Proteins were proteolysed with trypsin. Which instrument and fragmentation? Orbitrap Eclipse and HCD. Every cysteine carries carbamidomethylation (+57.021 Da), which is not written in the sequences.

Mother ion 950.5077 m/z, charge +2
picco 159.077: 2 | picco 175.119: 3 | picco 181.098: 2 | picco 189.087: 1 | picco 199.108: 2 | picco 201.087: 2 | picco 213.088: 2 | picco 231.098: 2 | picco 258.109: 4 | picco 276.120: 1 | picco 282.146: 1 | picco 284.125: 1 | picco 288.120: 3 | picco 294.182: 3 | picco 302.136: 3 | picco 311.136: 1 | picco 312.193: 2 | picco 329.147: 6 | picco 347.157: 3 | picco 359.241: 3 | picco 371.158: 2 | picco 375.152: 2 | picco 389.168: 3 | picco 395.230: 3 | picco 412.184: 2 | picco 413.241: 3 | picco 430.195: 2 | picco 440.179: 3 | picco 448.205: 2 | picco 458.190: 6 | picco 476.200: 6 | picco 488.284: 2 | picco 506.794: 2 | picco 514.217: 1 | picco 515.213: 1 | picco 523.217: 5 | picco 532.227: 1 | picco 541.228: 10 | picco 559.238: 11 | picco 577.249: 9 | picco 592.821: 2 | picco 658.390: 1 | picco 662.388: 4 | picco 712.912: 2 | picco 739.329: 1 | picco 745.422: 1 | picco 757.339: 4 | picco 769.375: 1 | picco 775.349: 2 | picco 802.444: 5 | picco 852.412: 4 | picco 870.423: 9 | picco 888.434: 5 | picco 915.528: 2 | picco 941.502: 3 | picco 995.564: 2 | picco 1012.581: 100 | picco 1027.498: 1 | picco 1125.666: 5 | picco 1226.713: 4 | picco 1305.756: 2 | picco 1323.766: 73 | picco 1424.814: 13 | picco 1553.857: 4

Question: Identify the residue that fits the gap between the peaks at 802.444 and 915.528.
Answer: gap=113.084; residue=leucine or isoleucine (L/I); residue mass=113.084

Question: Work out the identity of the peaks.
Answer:
175.119  y1
359.241  y3
488.284  y4
658.390  y6
745.422  y7
802.444  y8
915.528  y9
1012.581  y10
506.794  y10++
1125.666  y11
1226.713  y12
1323.766  y13
662.388  y13++
1424.814  y14
712.912  y14++
1553.857  y15
189.087  b2
276.120  b3
347.157  b4
476.200  b5
577.249  b6
775.349  b8
888.434  b9
1305.756  y13-H2O
258.109  b3-H2O
329.147  b4-H2O
458.190  b5-H2O
559.238  b6-H2O
757.339  b8-H2O
870.423  b9-H2O
448.205  a5
941.502  parent-H2O++
159.077  int. SA
181.098  int. TP-H2O
199.108  int. TP
201.087  int. AE
213.088  int. ET-H2O
231.098  int. ET
284.125  int. AET-H2O
288.120  int. SAE
294.182  int. PTI-H2O
302.136  int. AET
312.193  int. PTI
375.152  int. SSAE
389.168  int. SAET
413.241  int. TPTI

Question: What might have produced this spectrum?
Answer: TSSAETPTIPLGSAVEAIR
Match probability: 99%
Not ruled out: none in contention

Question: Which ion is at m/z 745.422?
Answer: Identity of m/z 745.422: y7 - the last 7 residues (SAVEAIR), charge 1+.

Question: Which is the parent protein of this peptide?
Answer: MICOS complex subunit MIC60 (Immt, A0A9J7GG24), residues 577 to 595 (other genes whose proteins hold it: 1).

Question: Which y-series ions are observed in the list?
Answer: y1, y3, y4, y6, y7, y8, y9, y10, y11, y12, y13, y14 and y15.